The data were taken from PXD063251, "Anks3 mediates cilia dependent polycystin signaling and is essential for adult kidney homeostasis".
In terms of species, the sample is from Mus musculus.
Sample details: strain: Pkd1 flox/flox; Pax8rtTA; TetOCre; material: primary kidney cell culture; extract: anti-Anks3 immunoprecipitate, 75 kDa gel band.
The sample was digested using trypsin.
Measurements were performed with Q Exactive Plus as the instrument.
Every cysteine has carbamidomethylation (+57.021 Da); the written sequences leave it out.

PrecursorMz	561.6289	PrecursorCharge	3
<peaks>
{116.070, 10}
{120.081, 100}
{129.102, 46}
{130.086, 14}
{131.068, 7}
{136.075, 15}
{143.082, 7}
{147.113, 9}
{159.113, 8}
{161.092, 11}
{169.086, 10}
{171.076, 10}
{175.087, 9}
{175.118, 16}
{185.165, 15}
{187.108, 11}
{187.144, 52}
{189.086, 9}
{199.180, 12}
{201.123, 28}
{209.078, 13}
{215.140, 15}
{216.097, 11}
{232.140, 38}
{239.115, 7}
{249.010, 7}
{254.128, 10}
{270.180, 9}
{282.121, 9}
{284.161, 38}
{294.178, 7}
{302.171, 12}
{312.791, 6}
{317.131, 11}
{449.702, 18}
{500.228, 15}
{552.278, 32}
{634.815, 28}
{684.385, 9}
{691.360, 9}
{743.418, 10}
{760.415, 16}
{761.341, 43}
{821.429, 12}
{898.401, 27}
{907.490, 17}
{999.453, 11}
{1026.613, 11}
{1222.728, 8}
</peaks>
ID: STLLGVLTHGELDN(deam)GR
Confidence: confident
Formula: C71H119N21O26
Monoisotopic mass: 1681.8635 Da
Error: +0.8 ppm
Cleavages seen: 8 of 15
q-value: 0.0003
Protein: GTP-binding protein 1 (Gtpbp1, O08582)
Stretches of unproven order: S1-T2, G5-L7, G10-N14
Peak annotations:
y1 175.118
y2 232.140
y7 761.341
y8 898.401
y8++ 449.702
y9 999.453
y9++ 500.228
y12++ 634.815
y13++ 691.360
b2 189.086
b3 302.171
b2-H2O 171.076
b3-H2O 284.161
a2 161.092
internal-LGV 270.180